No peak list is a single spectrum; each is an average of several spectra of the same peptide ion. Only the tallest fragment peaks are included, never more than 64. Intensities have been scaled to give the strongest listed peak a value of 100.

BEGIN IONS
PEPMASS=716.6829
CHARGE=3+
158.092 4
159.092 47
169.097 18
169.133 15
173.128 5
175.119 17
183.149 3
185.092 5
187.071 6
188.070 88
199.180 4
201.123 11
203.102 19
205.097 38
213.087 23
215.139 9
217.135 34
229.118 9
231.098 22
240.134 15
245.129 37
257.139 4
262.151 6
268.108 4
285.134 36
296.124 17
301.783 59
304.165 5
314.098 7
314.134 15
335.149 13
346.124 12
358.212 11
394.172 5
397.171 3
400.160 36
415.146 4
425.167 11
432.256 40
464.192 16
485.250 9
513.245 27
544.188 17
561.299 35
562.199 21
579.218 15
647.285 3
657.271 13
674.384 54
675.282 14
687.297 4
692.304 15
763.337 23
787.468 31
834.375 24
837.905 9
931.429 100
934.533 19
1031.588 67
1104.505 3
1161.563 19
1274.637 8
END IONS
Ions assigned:
- 175.119: y1 +R
- 262.151: y2 +S
- 432.256: y4 +GL
- 561.299: y5 +E
- 674.384: y6 +L
- 787.468: y7 +I
- 934.533: y8 +F
- 1031.588: y9 +P
- 231.098: b2 +TE
- 346.124: b3 +D
- 562.199: b5 +SE
- 675.282: b6 +I
- 158.092: y1-NH3
- 358.212: y3-NH3
- 213.087: b2-H2O
- 415.146: b4-H2O
- 544.188: b5-H2O
- 657.271: b6-H2O
- 203.102: a2
- 647.285: a6
- 296.124: internal-PDT-H2O
- 314.134: internal-PDT
- 687.297: internal-PDTEPF
Candidate: TEDSEIPDTEPFILEGLSR
Probability correct: 99%
Molecular formula: C93H146N22O36; Intensity explained: 37%; Protein match: RecBCD enzyme subunit RecC (recC, P07648); Taxon: Escherichia coli; Order not fixed by the main ion series: T1-E2, S4-E5, P7-E10, G16-L17

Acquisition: Organism(s): Escherichia coli. These are HCD spectra.